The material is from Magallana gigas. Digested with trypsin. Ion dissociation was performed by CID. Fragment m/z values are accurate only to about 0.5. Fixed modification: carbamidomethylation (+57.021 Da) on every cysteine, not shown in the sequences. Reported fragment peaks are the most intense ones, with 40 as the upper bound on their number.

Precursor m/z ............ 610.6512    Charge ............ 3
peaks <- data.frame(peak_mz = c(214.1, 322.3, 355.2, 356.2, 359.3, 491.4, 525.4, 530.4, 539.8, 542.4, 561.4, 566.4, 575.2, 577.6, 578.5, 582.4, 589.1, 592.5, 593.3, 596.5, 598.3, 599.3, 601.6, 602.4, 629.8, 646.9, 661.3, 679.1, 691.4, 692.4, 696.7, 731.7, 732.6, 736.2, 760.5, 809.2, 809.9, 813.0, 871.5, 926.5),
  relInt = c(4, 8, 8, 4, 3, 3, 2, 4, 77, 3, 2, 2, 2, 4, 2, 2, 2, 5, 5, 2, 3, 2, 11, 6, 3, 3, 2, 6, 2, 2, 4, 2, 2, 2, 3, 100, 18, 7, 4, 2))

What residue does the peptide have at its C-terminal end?
Lysine (K)

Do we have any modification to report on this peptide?
No, there is none to report.

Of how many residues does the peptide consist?
18 residues in total.

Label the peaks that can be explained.
214.1 b2, 359.3 y3, 539.8 y16 3+, 575.2 y5, 646.9 y12 2+, 679.1 b14 2+, 696.7 y13 2+, 760.5 y15 2+, 809.2 y16 2+ or y7

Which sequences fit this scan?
{"VNPGAVEALAVHPTDPDK": "99%"}

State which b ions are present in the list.
b2 and b14.

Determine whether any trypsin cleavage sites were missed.
No missed cleavages.